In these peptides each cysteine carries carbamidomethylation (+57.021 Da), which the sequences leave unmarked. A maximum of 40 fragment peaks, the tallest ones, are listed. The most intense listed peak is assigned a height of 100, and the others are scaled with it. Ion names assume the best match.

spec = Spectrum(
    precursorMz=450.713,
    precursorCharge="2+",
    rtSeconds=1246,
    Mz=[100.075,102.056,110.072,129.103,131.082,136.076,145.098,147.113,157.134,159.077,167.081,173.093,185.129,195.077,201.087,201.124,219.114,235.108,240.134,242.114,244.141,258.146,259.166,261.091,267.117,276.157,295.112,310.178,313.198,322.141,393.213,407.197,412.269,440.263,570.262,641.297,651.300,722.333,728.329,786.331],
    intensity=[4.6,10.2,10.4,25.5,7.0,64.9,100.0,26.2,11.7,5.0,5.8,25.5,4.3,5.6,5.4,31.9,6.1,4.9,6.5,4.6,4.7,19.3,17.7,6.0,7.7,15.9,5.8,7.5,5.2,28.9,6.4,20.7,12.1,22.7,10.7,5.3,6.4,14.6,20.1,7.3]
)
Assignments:
- y1, 147.113
- y2, 276.157
- y3, 407.197
- y4, 570.262
- y5, 641.297
- y6, 728.329
- b2, 173.093
- y1-H2O, 129.103
- y2-H2O, 258.146
- b3-H2O, 242.114
- a2, 145.098
- int AS-CO, 131.082
- int AS, 159.077
- int AY, 235.108
- int ME, 261.091
- int YM-CO, 267.117
- int YM, 295.112
- int SAY, 322.141
- immonium E, 102.056
- immonium Y, 136.076
Top candidate: TASAYMEK (very high)
Share of listed intensity explained: 68%; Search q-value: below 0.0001; Neutral mass: 899.411 Da

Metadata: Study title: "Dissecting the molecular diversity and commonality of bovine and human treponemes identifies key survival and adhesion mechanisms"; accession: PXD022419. Sample conditions: material: cell pellet. The proteins had been digested by trypsin. The mass spectrometer used for acquisition was Q Exactive.